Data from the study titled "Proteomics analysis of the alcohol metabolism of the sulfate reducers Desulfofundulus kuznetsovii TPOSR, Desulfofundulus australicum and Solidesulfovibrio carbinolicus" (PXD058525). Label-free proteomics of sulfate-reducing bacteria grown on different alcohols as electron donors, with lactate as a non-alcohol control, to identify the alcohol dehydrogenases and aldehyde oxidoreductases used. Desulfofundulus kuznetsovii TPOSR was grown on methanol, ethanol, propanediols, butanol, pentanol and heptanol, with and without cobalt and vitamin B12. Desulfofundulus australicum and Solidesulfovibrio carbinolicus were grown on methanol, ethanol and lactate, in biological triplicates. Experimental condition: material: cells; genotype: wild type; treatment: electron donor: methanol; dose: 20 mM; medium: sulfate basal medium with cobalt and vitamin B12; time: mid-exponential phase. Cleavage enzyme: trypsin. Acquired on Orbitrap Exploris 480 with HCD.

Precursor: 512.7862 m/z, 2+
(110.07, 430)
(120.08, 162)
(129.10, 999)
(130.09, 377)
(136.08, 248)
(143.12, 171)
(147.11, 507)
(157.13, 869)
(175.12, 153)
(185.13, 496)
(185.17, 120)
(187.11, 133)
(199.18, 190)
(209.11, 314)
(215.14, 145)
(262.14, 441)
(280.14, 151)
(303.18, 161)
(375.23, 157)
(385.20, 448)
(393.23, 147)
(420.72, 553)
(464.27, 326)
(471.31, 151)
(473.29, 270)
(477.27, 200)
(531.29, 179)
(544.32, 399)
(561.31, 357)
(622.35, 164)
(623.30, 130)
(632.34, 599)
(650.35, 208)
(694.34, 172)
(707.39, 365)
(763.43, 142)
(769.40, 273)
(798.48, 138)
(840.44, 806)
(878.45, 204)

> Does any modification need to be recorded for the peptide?
No, nothing to report.

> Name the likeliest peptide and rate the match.
ALAHAWLDK
Est. probability: 0.99

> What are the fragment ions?
110.07 = immonium H, 129.10 = y1-H2O, 130.09 = y1-NH3, 147.11 = y1, 157.13 = a2, 185.13 = b2, 209.11 = int AH, 262.14 = y2, 280.14 = int AHA, 375.23 = y3, 385.20 = y6^2+, 393.23 = b4, 420.72 = y7^2+, 464.27 = b5, 477.27 = y8^2+, 561.31 = y4, 622.35 = a6, 632.34 = y5, 650.35 = b6, 763.43 = b7, 769.40 = y6, 840.44 = y7, 878.45 = b8

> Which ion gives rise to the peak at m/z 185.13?
That peak, m/z 185.13, is b2: the first 2 residues (AL), charge 1+.

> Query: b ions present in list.
b2, b4, b5, b6, b7 and b8.

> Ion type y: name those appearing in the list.
y1, y2, y3, y4, y5, y6, y7 and y8.